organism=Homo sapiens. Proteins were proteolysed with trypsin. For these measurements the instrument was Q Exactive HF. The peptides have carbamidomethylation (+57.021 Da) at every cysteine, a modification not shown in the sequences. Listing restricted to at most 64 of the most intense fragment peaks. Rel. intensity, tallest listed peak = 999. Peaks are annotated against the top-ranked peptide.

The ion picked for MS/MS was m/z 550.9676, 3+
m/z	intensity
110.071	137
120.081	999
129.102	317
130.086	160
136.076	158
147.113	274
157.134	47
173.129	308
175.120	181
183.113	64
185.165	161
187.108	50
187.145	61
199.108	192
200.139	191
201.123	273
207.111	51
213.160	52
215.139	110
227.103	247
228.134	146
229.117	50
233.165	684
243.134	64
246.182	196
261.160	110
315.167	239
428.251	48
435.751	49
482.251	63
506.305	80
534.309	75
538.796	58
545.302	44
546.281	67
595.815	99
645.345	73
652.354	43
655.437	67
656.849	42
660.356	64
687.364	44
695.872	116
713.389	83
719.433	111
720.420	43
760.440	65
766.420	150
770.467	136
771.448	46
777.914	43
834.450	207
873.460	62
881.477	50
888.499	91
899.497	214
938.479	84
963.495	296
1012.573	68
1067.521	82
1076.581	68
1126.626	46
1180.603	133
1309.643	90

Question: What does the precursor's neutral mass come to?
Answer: Mass (neutral) 1649.881 Da, computed as (m/z − 1.00728) × 3.

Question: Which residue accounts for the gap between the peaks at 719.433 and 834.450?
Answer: A residue mass of 115.027, that of aspartate (D), matches the observed gap of 115.017.

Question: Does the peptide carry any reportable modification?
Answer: The answer is yes: oxidation on M12.

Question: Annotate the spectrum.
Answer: 120.081 = Imm-F, 175.120 = y1, 233.165 = a2, 261.160 = b2, 315.167 = int(SLN), 428.251 = int(ISLN), 482.251 = y8++, 534.309 = y4, 538.796 = y9++, 595.815 = y10++, 652.354 = y11++, 687.364 = y12-NH3++, 695.872 = y12++, 719.433 = y6, 834.450 = y7, 899.497 = y8-CH4SO, 963.495 = y8, 1076.581 = y9, 1126.626 = y10-CH4SO

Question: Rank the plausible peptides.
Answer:
1. FISLNIEDGKLM[Oxidation]VR, 0.99

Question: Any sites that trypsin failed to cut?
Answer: 1, C-terminal to K10.

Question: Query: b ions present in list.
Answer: b2.